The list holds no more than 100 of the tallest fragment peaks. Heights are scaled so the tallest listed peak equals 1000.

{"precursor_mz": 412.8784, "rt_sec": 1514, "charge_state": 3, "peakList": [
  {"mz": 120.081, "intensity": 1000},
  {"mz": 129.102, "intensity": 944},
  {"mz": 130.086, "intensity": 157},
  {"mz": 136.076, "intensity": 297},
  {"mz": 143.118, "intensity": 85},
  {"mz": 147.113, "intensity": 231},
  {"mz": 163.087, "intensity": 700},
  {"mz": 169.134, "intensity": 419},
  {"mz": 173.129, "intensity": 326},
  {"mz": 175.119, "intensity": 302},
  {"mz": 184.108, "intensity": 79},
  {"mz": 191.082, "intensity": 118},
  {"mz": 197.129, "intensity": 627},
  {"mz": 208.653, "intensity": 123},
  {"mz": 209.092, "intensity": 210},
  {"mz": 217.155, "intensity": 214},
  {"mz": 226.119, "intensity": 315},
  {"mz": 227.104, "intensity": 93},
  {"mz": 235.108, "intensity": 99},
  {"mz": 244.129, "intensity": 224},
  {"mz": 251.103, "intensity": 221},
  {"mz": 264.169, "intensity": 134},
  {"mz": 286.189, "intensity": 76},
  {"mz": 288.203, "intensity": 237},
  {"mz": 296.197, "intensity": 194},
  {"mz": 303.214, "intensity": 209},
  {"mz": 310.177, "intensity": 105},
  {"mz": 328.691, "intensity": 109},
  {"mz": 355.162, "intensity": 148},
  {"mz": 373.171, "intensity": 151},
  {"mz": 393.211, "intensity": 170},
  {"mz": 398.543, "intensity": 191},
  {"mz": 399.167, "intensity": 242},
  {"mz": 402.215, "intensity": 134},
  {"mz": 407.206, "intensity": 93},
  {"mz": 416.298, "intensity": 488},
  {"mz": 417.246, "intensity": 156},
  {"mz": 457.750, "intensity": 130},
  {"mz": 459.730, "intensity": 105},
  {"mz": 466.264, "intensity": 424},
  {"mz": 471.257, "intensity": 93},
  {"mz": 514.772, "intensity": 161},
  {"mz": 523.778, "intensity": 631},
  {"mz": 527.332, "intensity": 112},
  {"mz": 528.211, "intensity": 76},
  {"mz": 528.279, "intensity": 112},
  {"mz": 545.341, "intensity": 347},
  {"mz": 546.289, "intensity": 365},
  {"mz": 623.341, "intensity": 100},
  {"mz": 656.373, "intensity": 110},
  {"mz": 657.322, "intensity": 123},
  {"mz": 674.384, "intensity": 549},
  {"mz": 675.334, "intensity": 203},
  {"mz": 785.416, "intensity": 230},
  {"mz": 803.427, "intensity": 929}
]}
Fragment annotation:
* 147.113 = y1 +K
* 303.214 = y2 +R
* 416.298 = y3 +I
* 208.653 = y3++
* 545.341 = y4 +E
* 674.384 = y5 +E
* 803.427 = y6 +E
* 402.215 = y6++
* 466.264 = y7++ +K
* 523.778 = y8++ +D
* 191.082 = b1 +[Carbamyl]-F
* 129.102 = y1-H2O
* 130.086 = y1-NH3
* 286.189 = y2-NH3
* 527.332 = y4-H2O
* 264.169 = y4-H2O++
* 656.373 = y5-H2O
* 328.691 = y5-H2O++
* 785.416 = y6-H2O
* 393.211 = y6-H2O++
* 457.750 = y7-NH3++
* 514.772 = y8-H2O++
* 209.092 = b3-NH3++
* 163.087 = a1
* 407.206 = prec-NH3+++
* 244.129 = internal DK
* 355.162 = internal DKE-H2O
* 373.171 = internal DKE
* 528.279 = internal EEIR
* 120.081 = immonium F
Possible peptides:
1. [Carbamyl]-FDKEEEIRK: 99%
Monoisotopic mass: 1235.6146 Da | Error: -1.0 ppm | Matched intensity: 63% | Cleavages seen: 8 of 8 | Protein match: Stalled ribosome sensor GCN1 (GCN1, Q92616) | Organism: Homo sapiens | Measured neutral mass: 1235.613 Da | Stretches of unproven order: none

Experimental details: Biological source: Homo sapiens. Conditions of this sample: clinical group: histologically normal; time: adult; material: CD4+ T cells; extract: basic reversed-phase peptide fractionation; method: basic reversed-phase fractionation, LTQ Orbitrap Elite; fraction: 04. Digestion enzyme: trypsin. Fragmentation = HCD.